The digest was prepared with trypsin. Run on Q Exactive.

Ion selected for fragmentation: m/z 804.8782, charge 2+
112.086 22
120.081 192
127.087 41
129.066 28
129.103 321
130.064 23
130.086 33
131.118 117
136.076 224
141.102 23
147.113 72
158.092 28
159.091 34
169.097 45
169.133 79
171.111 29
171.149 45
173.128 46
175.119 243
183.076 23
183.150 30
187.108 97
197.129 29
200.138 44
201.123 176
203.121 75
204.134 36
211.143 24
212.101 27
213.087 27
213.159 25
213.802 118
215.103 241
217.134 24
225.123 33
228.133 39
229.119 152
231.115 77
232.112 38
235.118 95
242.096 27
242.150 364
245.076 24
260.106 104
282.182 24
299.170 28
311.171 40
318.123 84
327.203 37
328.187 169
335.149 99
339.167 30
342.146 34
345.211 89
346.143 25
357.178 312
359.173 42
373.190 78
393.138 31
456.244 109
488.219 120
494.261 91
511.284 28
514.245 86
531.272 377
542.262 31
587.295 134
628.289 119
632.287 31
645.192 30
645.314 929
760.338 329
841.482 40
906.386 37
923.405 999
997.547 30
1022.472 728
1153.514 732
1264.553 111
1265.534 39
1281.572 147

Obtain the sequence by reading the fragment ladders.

The neutral mass of the precursor (m/z 804.8782, 2+) is 1607.742 Da.

y series, C-terminal residue first, counted from water plus a proton (19.018):
y1 175.119: +156.101 = R
y2 335.149: +160.030 = C(+57.02)
y4 531.272: +196.123 = perhaps P + V (order unknown)
y5 645.314: +114.042 = N
y6 760.338: +115.024 = D
y7 923.405: +163.067 = Y
y8 1022.472: +99.067 = V
y9 1153.514: +131.042 = M
y10 1281.572: +128.058 = Q
What is left from the last y ion to MH+: 327.18 = a stretch of undetermined residues

b series, N-terminal residue first, counted from a proton (1.007):
b2 215.103: +214.096 = perhaps D + V (order unknown)
b3 328.187: +113.084 = L/I
b4 456.244: +128.057 = Q

These singly charged ions give only part of the sequence: {214.096}LQMVYDN{196.123}C[+57.0215]R. L = Leu or Ile.

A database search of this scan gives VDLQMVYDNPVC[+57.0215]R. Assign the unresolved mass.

214.096 Da is VD, whose residues add up to 214.095.
196.123 Da is PV, whose residues add up to 196.121.
Calculated mass 1607.744 Da; observed 1607.742 Da.

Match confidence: confident, 99%
Explained peaks: 923.41 is y7, 645.31 is y5, 1153.51 is y9, 1022.47 is y8, 531.27 is y4, 242.15 is internal LQ, 760.34 is y6, 357.18 is internal DLQ, 175.12 is y1, 215.10 is b2, 136.08 is imm Y, 201.12 is internal DL-CO, 328.19 is b3, 229.12 is internal DL, 1281.57 is y10, 488.22 is internal DLQM, 628.29 is y5-NH3, 1264.55 is y10-NH3, 456.24 is b4, 260.11 is internal QM, 335.15 is y2, 187.11 is a2, 514.25 is y4-NH3, 318.12 is y2-NH3, 169.13 is internal PV-CO, 373.19 is internal LQM, 231.12 is internal MV, 203.12 is internal MV-CO, 359.17 is internal QMV, 311.17 is internal NPV, 232.11 is internal QM-CO, 906.39 is y7-NH3, 632.29 is y10-H2O++, 393.14 is internal YDN, 197.13 is internal PV, 158.09 is y1-NH3, 212.10 is internal NP, 112.09 is imm R-NH3